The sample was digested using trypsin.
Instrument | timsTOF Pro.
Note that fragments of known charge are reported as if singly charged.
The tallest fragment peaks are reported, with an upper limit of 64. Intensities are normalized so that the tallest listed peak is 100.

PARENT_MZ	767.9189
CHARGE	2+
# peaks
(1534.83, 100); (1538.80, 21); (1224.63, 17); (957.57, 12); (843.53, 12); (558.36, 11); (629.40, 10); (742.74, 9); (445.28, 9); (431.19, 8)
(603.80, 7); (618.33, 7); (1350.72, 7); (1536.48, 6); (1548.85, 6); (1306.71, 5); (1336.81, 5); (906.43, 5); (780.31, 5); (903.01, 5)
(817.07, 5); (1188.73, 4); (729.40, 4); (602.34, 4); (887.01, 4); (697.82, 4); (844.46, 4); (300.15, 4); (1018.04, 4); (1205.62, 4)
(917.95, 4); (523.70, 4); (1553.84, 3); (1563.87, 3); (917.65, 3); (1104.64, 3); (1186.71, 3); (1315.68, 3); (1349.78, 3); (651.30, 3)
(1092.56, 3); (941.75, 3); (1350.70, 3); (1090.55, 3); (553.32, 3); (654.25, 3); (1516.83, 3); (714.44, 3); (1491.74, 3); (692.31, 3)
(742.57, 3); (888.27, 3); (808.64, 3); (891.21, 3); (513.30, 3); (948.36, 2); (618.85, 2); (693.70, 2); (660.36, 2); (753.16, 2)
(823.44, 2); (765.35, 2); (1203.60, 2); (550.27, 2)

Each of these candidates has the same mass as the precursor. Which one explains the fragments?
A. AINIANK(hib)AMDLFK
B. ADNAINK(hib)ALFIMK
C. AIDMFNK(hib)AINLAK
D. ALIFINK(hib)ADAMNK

Candidate C: AIDMFNK(hib)AINLAK. The counts of b and y ions that match are 2 for A, 0 for B, 12 for C and 5 for D.

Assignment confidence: probable, 90%
Peak identities:
300.15  b3
431.19  b4
445.28  y4
513.30  internal NK(hib)AI
558.36  y5
629.40  y6
692.31  b6
843.53  y7
906.43  b7
957.57  y8
1090.55  b9
1104.64  y9
1350.72  y11
1534.83  p